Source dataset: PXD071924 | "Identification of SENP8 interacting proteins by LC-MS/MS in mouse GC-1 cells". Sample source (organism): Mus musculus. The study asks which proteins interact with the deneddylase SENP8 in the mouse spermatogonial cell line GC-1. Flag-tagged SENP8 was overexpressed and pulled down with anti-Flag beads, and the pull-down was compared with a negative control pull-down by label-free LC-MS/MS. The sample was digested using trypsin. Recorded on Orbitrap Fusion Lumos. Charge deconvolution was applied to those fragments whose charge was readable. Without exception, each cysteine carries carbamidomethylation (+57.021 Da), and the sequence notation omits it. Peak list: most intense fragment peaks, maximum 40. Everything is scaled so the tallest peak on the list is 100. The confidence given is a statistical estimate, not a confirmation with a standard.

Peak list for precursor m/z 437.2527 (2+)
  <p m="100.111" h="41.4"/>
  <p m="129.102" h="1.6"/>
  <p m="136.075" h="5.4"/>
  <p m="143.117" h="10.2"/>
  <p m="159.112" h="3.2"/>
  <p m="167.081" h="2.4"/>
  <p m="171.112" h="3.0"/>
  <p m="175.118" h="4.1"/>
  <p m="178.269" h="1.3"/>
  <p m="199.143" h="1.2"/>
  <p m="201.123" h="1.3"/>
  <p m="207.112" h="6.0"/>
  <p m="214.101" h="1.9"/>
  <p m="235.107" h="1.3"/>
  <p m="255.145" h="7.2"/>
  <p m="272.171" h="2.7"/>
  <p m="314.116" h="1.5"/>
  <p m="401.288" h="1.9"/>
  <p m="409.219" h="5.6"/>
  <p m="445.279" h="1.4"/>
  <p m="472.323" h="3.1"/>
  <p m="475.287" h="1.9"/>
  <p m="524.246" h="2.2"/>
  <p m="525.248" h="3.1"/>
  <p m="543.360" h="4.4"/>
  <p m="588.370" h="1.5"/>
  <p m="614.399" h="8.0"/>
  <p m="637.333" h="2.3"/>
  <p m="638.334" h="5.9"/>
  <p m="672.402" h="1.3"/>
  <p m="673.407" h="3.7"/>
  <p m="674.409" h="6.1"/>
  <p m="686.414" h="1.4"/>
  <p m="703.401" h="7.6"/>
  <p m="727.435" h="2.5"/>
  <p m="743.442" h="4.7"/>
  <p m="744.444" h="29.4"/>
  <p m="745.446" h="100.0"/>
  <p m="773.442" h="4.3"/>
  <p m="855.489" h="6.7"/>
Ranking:
1) QMAAALLR | very strong
Mods: none
Molecular formula: C37H68N12O10S
Calculated mass: 872.4902 Da
Precursor mass error: +0.7 ppm
Share of listed intensity explained: 40%
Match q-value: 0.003
Source protein: Ran-binding protein 6 (Ranbp6, Q8BIV3)
Location: 68-75
Measured neutral mass: 872.491 Da
Residues the ladder does not order: none
Fragment ions: 175.118 y1, 401.288 y3, 472.323 y4, 543.360 y5, 614.399 y6, 745.446 y7, 314.116 b3-NH3